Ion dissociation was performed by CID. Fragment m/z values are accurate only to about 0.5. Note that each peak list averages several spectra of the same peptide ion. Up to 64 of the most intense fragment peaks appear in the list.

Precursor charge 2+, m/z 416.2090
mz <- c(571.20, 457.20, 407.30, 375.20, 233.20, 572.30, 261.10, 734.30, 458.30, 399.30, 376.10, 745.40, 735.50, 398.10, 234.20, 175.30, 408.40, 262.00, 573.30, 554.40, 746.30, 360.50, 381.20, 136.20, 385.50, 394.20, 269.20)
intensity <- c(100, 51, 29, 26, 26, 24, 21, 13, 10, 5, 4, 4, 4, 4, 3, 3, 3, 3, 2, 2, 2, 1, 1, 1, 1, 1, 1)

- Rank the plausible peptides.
  PYNPNAR
Confidence in the match: 99%

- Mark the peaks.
  y1 at 175.30; y4 at 457.20; y5 at 571.20; y6 at 734.30; b2 at 261.10; b3 at 375.20; a2 at 233.20; parent-H2O++ at 407.30; b3 M+1 at 376.10; y4 M+1 at 458.30; y5 M+1 at 572.30

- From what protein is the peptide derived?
  Dipeptide-binding protein (dppA, P23847), residues 384 to 390.